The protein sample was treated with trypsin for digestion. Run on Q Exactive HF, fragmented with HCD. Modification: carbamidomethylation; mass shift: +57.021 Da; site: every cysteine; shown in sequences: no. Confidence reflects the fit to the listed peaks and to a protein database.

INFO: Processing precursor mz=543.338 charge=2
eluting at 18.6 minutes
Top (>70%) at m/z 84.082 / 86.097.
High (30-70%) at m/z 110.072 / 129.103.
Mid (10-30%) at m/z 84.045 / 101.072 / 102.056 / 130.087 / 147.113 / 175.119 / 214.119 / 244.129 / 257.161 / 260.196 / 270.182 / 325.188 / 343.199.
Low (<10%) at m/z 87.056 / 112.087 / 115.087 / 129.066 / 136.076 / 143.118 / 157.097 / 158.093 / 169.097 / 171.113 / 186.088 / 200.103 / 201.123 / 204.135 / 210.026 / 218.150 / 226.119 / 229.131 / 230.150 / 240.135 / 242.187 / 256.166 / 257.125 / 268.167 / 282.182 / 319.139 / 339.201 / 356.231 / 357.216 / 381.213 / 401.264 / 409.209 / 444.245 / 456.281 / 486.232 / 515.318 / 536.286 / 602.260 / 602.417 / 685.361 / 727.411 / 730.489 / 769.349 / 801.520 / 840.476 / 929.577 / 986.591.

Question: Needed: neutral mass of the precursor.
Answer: 1084.661 Da; that is (m/z − 1.00728) times 2.

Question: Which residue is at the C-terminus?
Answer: Lysine (K).

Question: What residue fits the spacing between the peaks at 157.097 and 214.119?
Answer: It works out to 57.022, which fits glycine (G) (residue mass 57.021).

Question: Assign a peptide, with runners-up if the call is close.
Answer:
1. VGGAAQTKIIK - very high, 99%

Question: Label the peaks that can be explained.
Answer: {"immonium Q-NH3": 84.045, "immonium K-NH3": 84.082, "immonium L/I": 86.097, "immonium Q": 101.072, "a2": 129.103, "y1-NH3": 130.087, "y1": 147.113, "b2": 157.097, "int(GGA)": 186.088, "int(GAA)": 200.103, "b3": 214.119, "y2-H2O": 242.187, "int(GGAA)": 257.125, "y2": 260.196, "y7(2+)": 401.264, "y6": 730.489, "y7": 801.520, "y9": 929.577, "y10": 986.591}

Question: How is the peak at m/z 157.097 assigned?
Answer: m/z 157.097 corresponds to b2, i.e. the first 2 residues (VG), charge 1+.

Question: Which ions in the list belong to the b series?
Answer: b2 and b3.

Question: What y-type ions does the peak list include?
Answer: y1, y2, y6, y7, y9 and y10.

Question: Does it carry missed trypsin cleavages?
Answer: Yes, 1; the enzyme did not cut after K8.